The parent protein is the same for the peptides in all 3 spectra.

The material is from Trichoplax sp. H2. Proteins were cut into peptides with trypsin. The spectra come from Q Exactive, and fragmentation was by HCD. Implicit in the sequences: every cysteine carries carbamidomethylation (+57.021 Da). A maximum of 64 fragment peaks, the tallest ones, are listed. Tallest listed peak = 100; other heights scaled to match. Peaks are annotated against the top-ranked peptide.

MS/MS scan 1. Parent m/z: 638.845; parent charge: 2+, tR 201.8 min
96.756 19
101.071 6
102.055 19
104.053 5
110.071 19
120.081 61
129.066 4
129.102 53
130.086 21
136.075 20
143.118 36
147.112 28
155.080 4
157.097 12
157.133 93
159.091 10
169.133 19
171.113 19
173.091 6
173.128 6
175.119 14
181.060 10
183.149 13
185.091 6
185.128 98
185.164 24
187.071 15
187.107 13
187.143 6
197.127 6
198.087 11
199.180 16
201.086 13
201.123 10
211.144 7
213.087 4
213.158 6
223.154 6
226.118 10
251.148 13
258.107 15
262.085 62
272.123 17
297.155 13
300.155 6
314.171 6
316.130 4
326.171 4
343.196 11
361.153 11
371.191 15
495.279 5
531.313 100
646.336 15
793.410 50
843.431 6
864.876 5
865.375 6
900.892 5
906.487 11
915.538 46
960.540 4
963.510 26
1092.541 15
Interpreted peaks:
147.112 y1 +K
531.313 y5
646.336 y6 +D
793.410 y7 +F
906.487 y8 +L
963.510 y9 +G
1092.541 y10 +E
185.128 b2 +LA
314.171 b3 +E
371.191 b4 +G
843.431 b8
129.102 y1-H2O
130.086 y1-NH3
157.133 a2
343.196 a4
143.118 int(GL-CO)
157.097 int(PS-CO)
171.113 int(GL)
173.091 int(AE-CO)
173.128 int(TV-CO)
185.091 int(PS)
187.071 int(EG)
201.086 int(AE)
201.123 int(TV)
213.087 int(DP)
258.107 int(AEG)
300.155 int(EGL)
102.055 E immonium
120.081 F immonium
Plausible peptides:
* LAEGLFDPSTVK | 99%

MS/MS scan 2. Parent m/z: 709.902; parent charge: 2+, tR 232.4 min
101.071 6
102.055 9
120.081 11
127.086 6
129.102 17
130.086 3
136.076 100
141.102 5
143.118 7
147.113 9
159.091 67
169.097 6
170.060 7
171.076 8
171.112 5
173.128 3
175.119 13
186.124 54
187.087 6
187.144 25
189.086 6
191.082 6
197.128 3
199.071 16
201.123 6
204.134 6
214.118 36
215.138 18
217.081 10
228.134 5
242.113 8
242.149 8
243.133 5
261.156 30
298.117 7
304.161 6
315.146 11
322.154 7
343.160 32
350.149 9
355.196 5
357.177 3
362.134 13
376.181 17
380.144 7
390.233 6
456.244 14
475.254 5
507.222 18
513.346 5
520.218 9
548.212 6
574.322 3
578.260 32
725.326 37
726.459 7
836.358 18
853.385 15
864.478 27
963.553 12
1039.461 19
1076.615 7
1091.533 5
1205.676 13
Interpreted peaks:
147.113 y1 +K
390.233 y4 +VGS
864.478 y8
963.553 y9 +V
1205.676 y11 +EI
214.118 b2 +NV
343.160 b3 +E
456.244 b4 +I
129.102 y1-H2O
130.086 y1-NH3
186.124 a2
475.254 int(PTYL)
574.322 int(PTYLV)
102.055 E immonium
136.076 Y immonium
Plausible peptides:
* NVEIVPTYLVGSK | 90%
Likely co-fragmented peptide: ESYWQFAMDGGK (2+, m/z 709.81): y2 204.134, b2 217.081, y3 261.156, y4 376.181, b3 380.144, y5 507.222, y6 578.260, y7 725.326, y8 853.385, y9 1039.461

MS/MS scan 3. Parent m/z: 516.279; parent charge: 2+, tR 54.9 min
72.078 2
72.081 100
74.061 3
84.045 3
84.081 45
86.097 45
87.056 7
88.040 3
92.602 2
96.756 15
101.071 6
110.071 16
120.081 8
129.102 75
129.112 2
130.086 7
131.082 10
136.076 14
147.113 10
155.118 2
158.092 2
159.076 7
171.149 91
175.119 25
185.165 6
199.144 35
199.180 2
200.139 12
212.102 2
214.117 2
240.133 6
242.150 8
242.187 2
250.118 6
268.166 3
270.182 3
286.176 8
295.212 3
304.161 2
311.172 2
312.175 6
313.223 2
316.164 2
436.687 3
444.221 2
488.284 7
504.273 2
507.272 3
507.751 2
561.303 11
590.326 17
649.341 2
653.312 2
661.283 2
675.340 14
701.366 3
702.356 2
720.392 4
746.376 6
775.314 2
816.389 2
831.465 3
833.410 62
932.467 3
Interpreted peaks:
175.119 y1 +R
304.161 y2 +E
504.273 y4 +SL
561.303 y5 +G
675.340 y6 +N
746.376 y7 +A
833.410 y8 +S
932.467 y9 +V
199.144 b2 +VV
286.176 b3 +S
158.092 y1-NH3
816.389 y8-NH3
268.166 b3-H2O
171.149 a2
507.272 precursor-H2O²⁺
131.082 int(SA-CO)
159.076 int(SA)
72.081 V immonium
84.045 E-H2O immonium
86.097 L/I immonium
87.056 N immonium
129.112 R immonium
Plausible peptides:
* VVSANGSLER | 99%

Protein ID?
Actin-like protein 6A (TRIADDRAFT_29808, B3S5L8, Trichoplax adhaerens).

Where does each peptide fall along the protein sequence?
NVEIVPTYLVGSK (216-228), LAEGLFDPSTVK (307-318), VVSANGSLER (383-392).

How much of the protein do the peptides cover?
Of 432 residues, they cover 35 (8%).